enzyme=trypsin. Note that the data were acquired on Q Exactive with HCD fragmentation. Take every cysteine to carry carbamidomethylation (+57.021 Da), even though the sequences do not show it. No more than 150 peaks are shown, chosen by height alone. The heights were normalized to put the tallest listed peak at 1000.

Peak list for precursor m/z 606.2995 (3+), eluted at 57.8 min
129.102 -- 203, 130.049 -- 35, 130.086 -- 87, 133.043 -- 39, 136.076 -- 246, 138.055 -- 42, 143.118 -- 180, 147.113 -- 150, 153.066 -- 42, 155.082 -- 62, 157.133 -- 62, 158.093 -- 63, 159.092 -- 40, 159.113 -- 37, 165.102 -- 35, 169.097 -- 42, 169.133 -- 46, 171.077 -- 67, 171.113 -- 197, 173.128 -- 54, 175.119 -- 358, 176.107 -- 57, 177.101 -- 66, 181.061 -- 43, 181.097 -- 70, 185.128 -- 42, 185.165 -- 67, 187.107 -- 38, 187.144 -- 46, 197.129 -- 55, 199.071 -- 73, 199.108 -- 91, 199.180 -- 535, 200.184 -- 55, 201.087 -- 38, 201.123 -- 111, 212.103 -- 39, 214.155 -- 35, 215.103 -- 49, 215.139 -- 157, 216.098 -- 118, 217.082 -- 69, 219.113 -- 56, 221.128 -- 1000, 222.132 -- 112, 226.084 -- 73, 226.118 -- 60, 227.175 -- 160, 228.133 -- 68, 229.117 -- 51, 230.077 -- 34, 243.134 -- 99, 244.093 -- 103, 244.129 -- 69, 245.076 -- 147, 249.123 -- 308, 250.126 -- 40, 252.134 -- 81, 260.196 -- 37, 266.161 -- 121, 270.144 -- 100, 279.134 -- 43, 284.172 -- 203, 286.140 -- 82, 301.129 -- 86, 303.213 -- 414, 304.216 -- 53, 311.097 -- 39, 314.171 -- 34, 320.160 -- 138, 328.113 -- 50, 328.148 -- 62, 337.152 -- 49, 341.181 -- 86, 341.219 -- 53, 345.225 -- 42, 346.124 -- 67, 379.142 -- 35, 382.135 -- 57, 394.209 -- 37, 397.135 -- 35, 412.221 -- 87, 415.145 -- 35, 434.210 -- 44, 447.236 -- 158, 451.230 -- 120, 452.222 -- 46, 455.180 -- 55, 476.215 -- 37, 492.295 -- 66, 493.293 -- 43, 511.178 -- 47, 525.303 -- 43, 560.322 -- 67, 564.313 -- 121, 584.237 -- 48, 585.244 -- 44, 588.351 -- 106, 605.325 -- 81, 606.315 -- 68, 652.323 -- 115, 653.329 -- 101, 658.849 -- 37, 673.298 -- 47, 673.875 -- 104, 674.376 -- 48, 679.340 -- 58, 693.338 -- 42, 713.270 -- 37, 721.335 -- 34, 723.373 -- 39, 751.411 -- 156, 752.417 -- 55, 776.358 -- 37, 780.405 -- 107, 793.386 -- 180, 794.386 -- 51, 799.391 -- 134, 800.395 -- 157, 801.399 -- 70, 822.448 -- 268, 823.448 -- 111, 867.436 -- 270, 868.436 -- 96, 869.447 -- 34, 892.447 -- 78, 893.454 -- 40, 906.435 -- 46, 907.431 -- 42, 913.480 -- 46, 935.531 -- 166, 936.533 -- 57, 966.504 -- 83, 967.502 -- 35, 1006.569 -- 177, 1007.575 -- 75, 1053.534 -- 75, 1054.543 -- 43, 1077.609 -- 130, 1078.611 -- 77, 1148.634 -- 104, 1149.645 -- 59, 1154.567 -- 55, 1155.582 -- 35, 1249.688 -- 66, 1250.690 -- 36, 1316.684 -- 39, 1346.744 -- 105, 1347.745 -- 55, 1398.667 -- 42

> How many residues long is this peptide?
Its length is 16 residues.

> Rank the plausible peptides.
TFAVDETSVSGYIYHK (99%)

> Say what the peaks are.
129.102	y1-18
130.086	y1-17
136.076	immonium Y
147.113	y1
221.128	a2
222.132	a2 M+1
226.118	int. VSG-18
244.129	int. VSG
249.123	b2
250.126	b2 M+1
266.161	y2-18
284.172	y2
286.140	int. AVD
320.160	b3
328.113	int. DET-18
346.124	int. DET
447.236	y3
560.322	y4
780.405	y6
867.436	y7
868.436	y7 M+1
869.447	y7 M+2
966.504	y8
967.502	y8 M+1
1053.534	y9
1054.543	y9 M+1